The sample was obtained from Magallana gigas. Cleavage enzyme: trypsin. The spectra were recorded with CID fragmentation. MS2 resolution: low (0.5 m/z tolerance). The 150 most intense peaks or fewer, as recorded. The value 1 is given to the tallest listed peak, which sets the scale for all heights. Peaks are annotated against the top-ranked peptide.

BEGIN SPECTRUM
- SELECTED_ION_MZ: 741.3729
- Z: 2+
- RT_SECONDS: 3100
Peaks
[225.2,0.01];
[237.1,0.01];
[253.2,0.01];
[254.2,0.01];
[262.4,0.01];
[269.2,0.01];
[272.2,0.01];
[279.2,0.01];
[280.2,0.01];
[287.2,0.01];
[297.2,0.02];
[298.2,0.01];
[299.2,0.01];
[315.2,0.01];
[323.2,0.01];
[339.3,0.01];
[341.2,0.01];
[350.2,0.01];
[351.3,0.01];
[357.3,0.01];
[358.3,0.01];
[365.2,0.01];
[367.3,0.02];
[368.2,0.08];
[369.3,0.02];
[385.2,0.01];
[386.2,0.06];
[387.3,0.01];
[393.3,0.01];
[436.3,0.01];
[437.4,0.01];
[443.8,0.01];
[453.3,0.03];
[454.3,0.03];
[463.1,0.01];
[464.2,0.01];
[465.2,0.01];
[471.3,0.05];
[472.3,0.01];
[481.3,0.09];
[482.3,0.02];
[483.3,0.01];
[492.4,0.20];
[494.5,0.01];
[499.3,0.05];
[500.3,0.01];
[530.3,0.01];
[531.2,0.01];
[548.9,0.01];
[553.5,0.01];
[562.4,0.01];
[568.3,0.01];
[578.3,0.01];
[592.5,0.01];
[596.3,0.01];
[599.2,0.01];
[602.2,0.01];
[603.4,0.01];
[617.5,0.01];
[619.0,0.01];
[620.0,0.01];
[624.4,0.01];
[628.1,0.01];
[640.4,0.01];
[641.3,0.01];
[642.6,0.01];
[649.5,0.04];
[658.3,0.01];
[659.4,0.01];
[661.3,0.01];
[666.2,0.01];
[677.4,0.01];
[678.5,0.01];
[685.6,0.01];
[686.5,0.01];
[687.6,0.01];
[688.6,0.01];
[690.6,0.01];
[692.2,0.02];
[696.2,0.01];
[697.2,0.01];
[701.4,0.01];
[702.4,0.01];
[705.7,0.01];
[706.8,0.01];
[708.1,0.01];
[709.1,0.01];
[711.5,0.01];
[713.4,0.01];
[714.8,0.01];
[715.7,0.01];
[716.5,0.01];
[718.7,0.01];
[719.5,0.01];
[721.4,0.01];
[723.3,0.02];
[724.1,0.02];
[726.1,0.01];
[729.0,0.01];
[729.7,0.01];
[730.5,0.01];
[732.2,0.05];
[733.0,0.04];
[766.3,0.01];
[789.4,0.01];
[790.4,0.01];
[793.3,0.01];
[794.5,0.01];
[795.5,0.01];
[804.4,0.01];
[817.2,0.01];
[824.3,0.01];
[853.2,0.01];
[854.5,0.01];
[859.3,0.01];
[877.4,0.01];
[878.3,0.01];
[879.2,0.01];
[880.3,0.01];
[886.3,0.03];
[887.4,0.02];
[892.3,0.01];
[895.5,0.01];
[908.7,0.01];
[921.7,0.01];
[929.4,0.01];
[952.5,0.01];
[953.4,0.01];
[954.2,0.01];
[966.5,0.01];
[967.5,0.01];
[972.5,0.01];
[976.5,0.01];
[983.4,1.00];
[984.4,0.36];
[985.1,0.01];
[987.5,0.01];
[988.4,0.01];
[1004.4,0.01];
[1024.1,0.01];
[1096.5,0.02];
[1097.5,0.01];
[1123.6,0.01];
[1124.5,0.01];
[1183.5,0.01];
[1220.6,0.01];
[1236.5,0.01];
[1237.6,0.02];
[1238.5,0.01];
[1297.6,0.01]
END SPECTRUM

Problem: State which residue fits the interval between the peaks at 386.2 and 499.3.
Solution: With a residue mass of 113.1, leucine or isoleucine (L/I) matches the gap of 113.1.

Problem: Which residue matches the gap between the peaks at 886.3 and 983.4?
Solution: Subtraction gives 97.1, which matches the residue mass of proline (P) (97.1).

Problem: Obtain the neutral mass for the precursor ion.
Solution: Applying (m/z − 1.00728) × 2 yields 1480.731 Da.

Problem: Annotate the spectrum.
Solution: 886.3 y7; 983.4 y8; 492.4 y8 2+; 649.5 y11 2+; 386.2 b4; 499.3 b5; 368.2 b4-H2O; 481.3 b5-H2O; 471.3 a5; 732.2 precursor-H2O 2+; 369.3 b4-H2O 13C; 387.3 b4 13C; 500.3 b5 13C; 887.4 y7 13C; 984.4 y8 13C

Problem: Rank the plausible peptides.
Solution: AINSLPPMQHMSR [0.99]

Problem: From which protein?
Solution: Uncharacterized protein (CGI_10006577, K1RC37), residues 507 to 519 (not unique: other genes encoding it, 5).

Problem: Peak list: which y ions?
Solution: y7, y8 and y11.

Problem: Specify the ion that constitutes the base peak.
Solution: You are looking at y8 at m/z 983.4, which corresponds to the last 8 residues (PPMQHMSR), charge 1+.

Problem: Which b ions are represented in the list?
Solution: b4 and b5.